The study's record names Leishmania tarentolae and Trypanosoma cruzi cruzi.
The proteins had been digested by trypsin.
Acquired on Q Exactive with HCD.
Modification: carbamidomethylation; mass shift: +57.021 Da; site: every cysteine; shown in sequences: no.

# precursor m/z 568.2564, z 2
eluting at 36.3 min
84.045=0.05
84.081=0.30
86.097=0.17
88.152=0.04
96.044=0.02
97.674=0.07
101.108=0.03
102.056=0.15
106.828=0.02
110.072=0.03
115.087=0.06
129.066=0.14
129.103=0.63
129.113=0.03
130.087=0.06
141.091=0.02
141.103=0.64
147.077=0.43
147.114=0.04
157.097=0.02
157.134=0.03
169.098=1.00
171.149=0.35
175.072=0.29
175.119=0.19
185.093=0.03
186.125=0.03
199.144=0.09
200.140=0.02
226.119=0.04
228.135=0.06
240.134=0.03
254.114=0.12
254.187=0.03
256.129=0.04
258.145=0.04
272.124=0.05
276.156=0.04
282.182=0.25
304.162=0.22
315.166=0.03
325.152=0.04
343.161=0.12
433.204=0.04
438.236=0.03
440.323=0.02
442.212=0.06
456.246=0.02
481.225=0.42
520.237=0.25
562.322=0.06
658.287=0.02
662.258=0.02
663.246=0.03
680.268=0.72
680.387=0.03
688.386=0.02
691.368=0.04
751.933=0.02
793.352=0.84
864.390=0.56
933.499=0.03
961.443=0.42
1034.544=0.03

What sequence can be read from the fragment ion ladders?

A neutral mass of 1134.498 Da follows from the precursor at m/z 568.2564 with charge 2+.

y series, C-terminal residue first, counted from water plus a proton (19.018):
y1 175.119: +156.101 = R
y2 304.162: +129.043 = E
y3 433.204: +129.042 = E
y4 520.237: +87.033 = S
y5 680.268: +160.031 = C(+57.02)
y6 793.352: +113.084 = L/I
y7 864.390: +71.038 = A
y8 961.443: +97.053 = P
What is left from the last y ion to MH+: 174.06 = tentatively S + S

b series (read from the N-terminus; start 1.007, a proton):
b2 175.072: +174.065 = tentatively S + S
b3 272.124: +97.052 = P
b4 343.161: +71.037 = A
b5 456.246: +113.085 = L/I

These singly charged ions give only part of the sequence: <gap 174.065>PALCSEER. L = Leu or Ile.

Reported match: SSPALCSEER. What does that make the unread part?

174.065 Da is SS, whose residues add up to 174.064.
The peptide's calculated mass is 1134.498 Da.

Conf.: near certain
Identified fragments:
169.098: int. PA
793.352: y6
680.268: y5
141.103: int. PA-CO
864.390: y7
147.077: a2
961.443: y8
481.225: y8^2
175.072: b2
520.237: y4
282.182: int. PAL
304.162: y2
175.119: y1
86.097: Imm-L/I
102.056: Imm-E
254.114: b3-H2O
343.161: b4
442.212: int. PALC
272.124: b3
84.045: Imm-E-H2O
433.204: y3
325.152: b4-H2O
256.129: int. SPA
315.166: a4
663.246: y5-NH3
185.093: int. SP
129.113: Imm-R
438.236: b5-H2O
658.287: int. PALCSE
662.258: y5-H2O
456.246: b5
157.097: int. SP-CO